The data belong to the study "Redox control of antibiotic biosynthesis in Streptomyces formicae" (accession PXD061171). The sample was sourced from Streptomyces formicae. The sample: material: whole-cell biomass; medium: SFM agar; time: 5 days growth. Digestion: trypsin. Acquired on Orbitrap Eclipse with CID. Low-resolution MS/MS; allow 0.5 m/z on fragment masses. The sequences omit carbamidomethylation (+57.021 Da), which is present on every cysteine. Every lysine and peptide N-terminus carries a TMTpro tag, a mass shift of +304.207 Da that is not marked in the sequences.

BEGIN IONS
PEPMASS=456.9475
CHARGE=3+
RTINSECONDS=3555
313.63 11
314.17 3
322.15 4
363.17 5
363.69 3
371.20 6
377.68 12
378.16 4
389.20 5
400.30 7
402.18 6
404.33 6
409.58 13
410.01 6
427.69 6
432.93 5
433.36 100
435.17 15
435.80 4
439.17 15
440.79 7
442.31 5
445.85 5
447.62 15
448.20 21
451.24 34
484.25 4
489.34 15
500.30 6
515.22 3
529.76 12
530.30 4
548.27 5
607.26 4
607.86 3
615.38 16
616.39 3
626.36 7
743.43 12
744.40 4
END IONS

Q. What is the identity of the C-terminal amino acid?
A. R = arginine.

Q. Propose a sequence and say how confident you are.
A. LAHQDLLVR
Estimated confidence: firm
Close rivals: none found

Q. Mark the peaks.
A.
313.63 → b3^2
377.68 → b4^2
435.17 → b5^2
440.79 → y7^2
451.24 → precursor-H2O^3
489.34 → b2
500.30 → y4
548.27 → b7^2
615.38 → y5
616.39 → y5 13C
626.36 → b3
743.43 → y6
744.40 → y6 13C

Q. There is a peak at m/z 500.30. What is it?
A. That's y4 at m/z 500.30, in other words the last 4 residues (LLVR), charge 1+.

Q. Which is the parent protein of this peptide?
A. Glutamate-binding protein of ABC transporter system (KY5_5909c, A0A291QHD0), residues 124 to 132.

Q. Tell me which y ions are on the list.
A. y4, y5, y6 and y7.